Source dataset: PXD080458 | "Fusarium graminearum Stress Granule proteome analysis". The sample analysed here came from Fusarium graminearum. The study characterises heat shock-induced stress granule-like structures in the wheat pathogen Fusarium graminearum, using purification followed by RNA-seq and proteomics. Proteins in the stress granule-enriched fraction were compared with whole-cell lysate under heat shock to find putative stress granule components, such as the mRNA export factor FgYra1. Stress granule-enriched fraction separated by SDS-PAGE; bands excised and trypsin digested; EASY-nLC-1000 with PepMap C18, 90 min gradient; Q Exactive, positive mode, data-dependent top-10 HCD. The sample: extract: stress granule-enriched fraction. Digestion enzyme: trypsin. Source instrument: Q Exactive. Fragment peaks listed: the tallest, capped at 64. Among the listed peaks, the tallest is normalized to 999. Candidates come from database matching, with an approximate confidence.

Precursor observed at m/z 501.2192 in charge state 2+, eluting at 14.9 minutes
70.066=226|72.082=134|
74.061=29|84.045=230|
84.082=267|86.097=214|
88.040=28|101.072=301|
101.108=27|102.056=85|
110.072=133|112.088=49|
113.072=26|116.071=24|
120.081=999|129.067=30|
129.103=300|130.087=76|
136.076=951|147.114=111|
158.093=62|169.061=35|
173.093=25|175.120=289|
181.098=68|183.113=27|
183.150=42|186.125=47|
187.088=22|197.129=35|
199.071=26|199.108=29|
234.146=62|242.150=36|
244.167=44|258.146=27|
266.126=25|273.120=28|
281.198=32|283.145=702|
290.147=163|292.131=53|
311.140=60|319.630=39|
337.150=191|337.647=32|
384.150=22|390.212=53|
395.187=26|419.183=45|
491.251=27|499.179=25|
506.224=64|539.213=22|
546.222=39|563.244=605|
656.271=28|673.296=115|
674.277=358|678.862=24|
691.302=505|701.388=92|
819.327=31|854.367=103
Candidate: FYQGSEDR - very strong
Modified residues: none | Precursor mass error: -1.2 ppm | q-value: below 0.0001
Fragment assignments: 175.120 y1; 290.147 y2; 506.224 y4; 563.244 y5; 691.302 y6; 854.367 y7; 311.140 b2; 158.093 y1-NH3; 273.120 y2-NH3; 546.222 y5-NH3; 673.296 y6-H2O; 674.277 y6-NH3; 337.150 y6-H2O^2; 283.145 a2; 292.131 internal YQ; 84.045 imm(E-H2O); 88.040 imm(D); 101.072 imm(Q); 102.056 imm(E); 112.088 imm(R-NH3); 120.081 imm(F); 136.076 imm(Y)